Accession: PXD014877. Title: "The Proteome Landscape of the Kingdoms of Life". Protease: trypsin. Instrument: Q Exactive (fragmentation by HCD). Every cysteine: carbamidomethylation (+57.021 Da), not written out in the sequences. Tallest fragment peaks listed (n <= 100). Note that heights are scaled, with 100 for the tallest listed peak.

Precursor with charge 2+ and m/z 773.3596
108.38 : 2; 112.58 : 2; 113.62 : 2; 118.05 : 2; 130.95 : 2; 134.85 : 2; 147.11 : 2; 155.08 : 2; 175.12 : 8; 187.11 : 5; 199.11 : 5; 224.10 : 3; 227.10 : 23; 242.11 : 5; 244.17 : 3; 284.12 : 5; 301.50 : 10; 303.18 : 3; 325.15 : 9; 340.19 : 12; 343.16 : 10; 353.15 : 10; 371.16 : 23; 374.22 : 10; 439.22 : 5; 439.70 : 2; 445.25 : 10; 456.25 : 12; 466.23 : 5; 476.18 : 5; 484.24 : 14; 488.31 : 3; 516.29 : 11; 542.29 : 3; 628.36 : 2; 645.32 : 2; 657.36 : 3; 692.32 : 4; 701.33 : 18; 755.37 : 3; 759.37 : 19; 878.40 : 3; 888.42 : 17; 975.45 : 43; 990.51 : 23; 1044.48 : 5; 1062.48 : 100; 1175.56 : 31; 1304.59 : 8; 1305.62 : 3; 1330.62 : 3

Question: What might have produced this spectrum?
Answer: SGPELSSENEAAAQR
Estimated confidence: 0.99

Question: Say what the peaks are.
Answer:
155.08: internal GP
175.12: y1
199.11: internal PE-CO
224.10: b3-H2O
227.10: internal PE
242.11: b3
284.12: internal GPE
303.18: y2
340.19: internal PEL
343.16: a4
353.15: b4-H2O
371.16: b4
374.22: y3
445.25: y4
456.25: a5
466.23: b5-H2O
484.24: b5
516.29: y5
645.32: y6
692.32: y13-H2O^2
701.33: y13^2
759.37: y7
888.42: y8
975.45: y9
1044.48: y10-H2O
1062.48: y10
1175.56: y11
1304.59: y12